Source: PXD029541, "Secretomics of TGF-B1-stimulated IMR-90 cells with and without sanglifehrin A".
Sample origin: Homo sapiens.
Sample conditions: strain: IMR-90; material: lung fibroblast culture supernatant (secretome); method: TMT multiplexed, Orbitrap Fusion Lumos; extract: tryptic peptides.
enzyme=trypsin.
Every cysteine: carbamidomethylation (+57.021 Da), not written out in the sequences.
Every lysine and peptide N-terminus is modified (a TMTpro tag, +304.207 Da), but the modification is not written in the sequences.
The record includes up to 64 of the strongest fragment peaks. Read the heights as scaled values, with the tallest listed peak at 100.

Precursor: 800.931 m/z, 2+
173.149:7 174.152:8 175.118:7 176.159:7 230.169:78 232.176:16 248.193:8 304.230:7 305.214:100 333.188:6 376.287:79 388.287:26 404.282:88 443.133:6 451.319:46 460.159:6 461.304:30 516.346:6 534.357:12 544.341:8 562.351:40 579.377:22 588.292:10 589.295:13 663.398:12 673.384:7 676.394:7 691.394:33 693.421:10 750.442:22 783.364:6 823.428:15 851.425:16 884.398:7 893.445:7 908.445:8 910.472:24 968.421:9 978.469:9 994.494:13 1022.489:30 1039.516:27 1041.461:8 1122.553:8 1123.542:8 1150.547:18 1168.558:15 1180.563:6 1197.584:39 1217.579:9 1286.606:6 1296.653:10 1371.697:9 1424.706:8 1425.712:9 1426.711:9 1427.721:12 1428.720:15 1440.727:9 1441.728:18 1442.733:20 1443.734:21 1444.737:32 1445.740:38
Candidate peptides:
#1 VGTECGNQK (99%)
PTMs: only the fixed ones
Order not shown by the fragments: none
Peaks accounted for: 305.214 -> intact tag; 376.287 -> a_1; 404.282 -> b_1; 451.319 -> y_1; 460.159 -> int CGNQ; 461.304 -> b_2; 534.357 -> a_3; 544.341 -> b_3-18; 562.351 -> b_3; 579.377 -> y_2; 663.398 -> a_4; 673.384 -> b_4-18; 676.394 -> y_3-17; 691.394 -> b_4; 693.421 -> y_3; 750.442 -> y_4; 823.428 -> a_5; 851.425 -> b_5; 893.445 -> y_5-17; 908.445 -> b_6; 910.472 -> y_5; 994.494 -> a_7; 1022.489 -> b_7; 1039.516 -> y_6; 1122.553 -> y_7-18; 1123.542 -> y_7-17; 1150.547 -> b_8; 1180.563 -> y_8-17; 1197.584 -> y_8